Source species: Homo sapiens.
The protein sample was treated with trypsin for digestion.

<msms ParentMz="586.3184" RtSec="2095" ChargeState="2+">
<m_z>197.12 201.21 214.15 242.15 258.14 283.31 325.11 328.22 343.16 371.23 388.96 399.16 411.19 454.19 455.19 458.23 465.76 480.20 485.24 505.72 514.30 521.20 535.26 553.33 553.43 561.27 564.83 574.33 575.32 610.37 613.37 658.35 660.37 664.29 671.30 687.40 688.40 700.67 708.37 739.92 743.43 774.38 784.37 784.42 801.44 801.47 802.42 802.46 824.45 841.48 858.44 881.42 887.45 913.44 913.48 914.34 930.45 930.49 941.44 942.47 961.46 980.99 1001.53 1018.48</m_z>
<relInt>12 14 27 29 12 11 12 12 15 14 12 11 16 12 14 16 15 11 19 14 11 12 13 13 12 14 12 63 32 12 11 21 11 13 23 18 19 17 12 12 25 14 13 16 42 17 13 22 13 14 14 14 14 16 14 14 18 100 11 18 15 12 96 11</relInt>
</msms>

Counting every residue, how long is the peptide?
Number of residues: 10.

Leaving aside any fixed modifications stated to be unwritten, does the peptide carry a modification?
Yes, the peptide bears carbamidomethylation on the N-terminus.

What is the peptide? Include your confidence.
1) [+57.0215]-LAENIDAQLK: very likely, 85%
2) anything else: long shot, 15%

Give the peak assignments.
574.33: y5
687.40: y6
801.44: y7
930.49: y8
1001.53: y9
242.15: b2
485.24: b4
784.37: b7
371.23: y3-17
784.42: y7-17
214.15: a2

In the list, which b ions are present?
b2, b4 and b7.

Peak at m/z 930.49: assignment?
Peak at m/z 930.49, assigned y8: the last 8 residues (ENIDAQLK), charge 1+.

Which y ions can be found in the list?
y5, y6, y7, y8 and y9.